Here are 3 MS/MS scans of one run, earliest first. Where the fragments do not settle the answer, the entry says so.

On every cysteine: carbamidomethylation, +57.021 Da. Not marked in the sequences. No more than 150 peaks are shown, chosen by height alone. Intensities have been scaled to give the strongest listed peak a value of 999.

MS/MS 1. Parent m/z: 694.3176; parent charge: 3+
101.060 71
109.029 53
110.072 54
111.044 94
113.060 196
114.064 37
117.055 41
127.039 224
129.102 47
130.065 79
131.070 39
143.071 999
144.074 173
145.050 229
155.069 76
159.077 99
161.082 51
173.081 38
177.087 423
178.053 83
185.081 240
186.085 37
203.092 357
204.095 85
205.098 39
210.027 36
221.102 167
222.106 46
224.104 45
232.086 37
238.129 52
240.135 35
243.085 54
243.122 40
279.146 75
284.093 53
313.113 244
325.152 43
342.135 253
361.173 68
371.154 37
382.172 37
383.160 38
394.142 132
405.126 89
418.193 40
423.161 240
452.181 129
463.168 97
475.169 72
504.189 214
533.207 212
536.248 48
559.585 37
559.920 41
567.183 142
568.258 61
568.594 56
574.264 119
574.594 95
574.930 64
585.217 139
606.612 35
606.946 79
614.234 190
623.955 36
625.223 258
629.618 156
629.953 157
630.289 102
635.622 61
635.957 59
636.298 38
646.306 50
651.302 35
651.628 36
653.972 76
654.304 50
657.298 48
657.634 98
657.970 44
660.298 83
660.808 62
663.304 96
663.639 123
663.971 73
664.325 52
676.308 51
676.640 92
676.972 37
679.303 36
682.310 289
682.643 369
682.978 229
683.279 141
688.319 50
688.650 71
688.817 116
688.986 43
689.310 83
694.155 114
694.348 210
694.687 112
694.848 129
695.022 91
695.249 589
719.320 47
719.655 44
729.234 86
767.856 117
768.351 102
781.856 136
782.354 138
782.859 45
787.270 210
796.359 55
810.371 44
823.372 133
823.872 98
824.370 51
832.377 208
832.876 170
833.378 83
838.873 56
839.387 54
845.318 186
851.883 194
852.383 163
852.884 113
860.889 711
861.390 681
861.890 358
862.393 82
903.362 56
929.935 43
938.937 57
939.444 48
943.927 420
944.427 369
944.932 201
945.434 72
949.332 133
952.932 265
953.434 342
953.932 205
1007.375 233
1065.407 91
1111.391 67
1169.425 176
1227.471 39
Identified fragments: 110.072: immonium H, 159.077: y2-H2O, 177.087: y2, 361.173: y4, 418.193: y5, 536.248: b5, 651.302: b12-H2O^2+, 660.298: b12^2+, 688.319: p-H2O^3+, 688.650: p-H2O^3+ isotope, 688.817: b13^2+, 688.986: p-H2O^3+ 2nd isotope, 781.856: b14^2+, 782.354: b14^2+ isotope, 782.859: b14^2+ 2nd isotope, 823.372: b15-H2O^2+, 823.872: b15-H2O^2+ isotope, 824.370: b15-H2O^2+ 2nd isotope, 832.377: b15^2+, 832.876: b15^2+ isotope, 833.378: b15^2+ 2nd isotope, 851.883: b16-H2O^2+, 852.383: b16-H2O^2+ isotope, 852.884: b16-H2O^2+ 2nd isotope, 860.889: b16^2+, 861.390: b16^2+ isotope, 861.890: b16^2+ 2nd isotope, 862.393: b16^2+ 3rd isotope, 943.927: b18-H2O^2+, 944.427: b18-H2O^2+ isotope, 944.932: b18-H2O^2+ 2nd isotope, 945.434: b18-H2O^2+ 3rd isotope, 952.932: b18^2+, 953.434: b18^2+ isotope, 953.932: b18^2+ 2nd isotope
Likeliest peptide: [-17.0265]-QVSTHKQSESSHGWTGPSTG
Confidence: 0.90

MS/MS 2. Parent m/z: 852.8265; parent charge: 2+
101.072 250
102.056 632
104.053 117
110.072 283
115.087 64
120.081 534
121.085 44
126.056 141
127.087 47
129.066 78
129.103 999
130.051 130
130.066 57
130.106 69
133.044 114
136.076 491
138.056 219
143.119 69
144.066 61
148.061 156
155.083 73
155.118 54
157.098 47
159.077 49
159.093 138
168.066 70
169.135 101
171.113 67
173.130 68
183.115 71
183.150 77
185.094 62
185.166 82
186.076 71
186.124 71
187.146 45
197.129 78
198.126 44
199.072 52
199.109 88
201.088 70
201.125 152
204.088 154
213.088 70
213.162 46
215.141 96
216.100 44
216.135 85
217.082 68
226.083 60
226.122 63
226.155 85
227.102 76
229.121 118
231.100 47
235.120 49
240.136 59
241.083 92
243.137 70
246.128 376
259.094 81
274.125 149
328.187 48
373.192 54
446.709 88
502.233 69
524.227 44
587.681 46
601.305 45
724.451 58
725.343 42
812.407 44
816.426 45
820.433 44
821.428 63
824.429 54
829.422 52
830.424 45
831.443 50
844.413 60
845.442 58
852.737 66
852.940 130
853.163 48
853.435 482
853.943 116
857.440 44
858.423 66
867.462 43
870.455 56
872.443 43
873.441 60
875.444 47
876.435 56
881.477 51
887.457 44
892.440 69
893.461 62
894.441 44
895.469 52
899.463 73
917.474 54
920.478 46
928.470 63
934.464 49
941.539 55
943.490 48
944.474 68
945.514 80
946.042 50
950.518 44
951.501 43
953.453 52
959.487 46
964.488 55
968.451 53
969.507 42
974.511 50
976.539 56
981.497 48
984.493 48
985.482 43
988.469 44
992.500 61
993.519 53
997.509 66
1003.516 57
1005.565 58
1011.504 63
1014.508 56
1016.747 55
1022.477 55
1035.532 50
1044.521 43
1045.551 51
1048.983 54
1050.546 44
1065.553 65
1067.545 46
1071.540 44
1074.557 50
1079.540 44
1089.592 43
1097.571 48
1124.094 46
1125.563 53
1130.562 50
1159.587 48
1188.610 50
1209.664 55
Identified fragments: none made
Likeliest peptide: no peptide assigned

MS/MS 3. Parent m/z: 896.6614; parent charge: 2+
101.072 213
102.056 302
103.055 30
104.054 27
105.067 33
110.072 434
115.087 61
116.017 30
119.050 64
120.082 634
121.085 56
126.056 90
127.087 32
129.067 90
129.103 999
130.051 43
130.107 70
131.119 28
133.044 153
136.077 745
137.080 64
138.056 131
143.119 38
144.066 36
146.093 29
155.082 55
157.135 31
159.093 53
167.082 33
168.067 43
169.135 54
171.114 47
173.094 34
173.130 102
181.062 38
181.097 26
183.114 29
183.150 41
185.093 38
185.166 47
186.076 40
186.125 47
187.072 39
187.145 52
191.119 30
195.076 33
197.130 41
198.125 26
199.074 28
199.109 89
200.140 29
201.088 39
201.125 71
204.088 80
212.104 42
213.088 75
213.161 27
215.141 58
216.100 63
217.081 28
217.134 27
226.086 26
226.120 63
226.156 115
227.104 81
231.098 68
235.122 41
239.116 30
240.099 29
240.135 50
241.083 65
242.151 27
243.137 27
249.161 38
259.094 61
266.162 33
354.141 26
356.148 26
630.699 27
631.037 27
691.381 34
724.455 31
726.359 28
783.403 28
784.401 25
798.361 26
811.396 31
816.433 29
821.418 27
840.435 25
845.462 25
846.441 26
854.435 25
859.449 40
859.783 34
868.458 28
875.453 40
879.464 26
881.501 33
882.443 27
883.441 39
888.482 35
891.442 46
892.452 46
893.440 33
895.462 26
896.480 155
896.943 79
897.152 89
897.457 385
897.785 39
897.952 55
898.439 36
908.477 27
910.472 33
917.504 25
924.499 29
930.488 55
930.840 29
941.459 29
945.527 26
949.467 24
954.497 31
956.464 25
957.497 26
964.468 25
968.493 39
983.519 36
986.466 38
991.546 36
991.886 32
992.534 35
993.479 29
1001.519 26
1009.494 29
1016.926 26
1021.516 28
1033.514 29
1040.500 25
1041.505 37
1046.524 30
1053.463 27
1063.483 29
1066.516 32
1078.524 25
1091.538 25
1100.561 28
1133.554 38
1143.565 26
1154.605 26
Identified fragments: none made
Likeliest peptide: unidentified

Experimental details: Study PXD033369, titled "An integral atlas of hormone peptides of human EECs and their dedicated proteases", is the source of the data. The biological material was derived from Homo sapiens. Sample details: genotype: wild type. Protease treatment was omitted before the peptides were measured. The measurements were made on Orbitrap Exploris 480.